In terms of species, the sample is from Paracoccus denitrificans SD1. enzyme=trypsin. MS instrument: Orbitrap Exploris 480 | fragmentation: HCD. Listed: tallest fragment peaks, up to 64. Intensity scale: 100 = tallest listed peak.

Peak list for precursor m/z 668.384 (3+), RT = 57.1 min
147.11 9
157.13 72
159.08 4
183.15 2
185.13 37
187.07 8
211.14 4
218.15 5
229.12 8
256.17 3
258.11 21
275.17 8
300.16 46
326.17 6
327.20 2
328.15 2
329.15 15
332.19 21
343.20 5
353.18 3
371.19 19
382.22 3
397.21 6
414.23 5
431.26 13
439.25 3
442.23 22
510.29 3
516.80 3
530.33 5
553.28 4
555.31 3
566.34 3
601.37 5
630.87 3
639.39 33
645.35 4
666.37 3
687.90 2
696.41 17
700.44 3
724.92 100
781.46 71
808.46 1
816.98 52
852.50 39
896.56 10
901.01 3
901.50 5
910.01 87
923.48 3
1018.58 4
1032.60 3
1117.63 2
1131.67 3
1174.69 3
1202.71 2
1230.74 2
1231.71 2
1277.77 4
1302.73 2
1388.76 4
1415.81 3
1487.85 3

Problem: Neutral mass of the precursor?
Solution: Multiplying (m/z − 1.00728) by 3 gives a neutral mass of 2002.130 Da.

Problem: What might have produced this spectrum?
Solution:
1. ALDAALGNPQRPVVAVVGGAK: 0.99

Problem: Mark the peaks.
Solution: y1 +K = 147.11 | y2 +A = 218.15 | y3 +G = 275.17 | y4 +G = 332.19 | y5 +V = 431.26 | y6 +V = 530.33 | y7 +A = 601.37 | y8 +V = 700.44 | y10 +PV = 896.56 | y13 +PQR = 1277.77 | y13++ = 639.39 | y14++ +N = 696.41 | y15++ +G = 724.92 | y16++ +L = 781.46 | y17++ +A = 816.98 | y18++ +A = 852.50 | y19++ +D = 910.01 | b2 +AL = 185.13 | b3 +D = 300.16 | b4 +A = 371.19 | b5 +A = 442.23 | b6 +L = 555.31 | y5-NH3 = 414.23 | y13-NH3++ = 630.87 | y14-NH3++ = 687.90 | y17-NH3++ = 808.46 | y19-H2O++ = 901.01 | y19-NH3++ = 901.50 | b4-H2O = 353.18 | a2 = 157.13 | a4 = 343.20 | internal-DA-CO = 159.08 | internal-DA = 187.07 | internal-LD = 229.12 | internal-AAL = 256.17 | internal-DAA = 258.11 | internal-AVVG = 327.20 | internal-PQR = 382.22

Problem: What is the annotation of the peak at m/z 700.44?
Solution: The peak at m/z 700.44 belongs to y8, i.e. the last 8 residues (VAVVGGAK), charge 1+.

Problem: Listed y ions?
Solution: y1, y2, y3, y4, y5, y6, y7, y8, y10, y13, y14, y15, y16, y17, y18 and y19.

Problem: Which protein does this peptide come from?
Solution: Phosphoglycerate kinase (pgk, A1B3B8), residues 178 to 198.

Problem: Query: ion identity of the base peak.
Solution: You are looking at y15++ at m/z 724.92, which corresponds to the last 15 residues (GNPQRPVVAVVGGAK), charge 2+.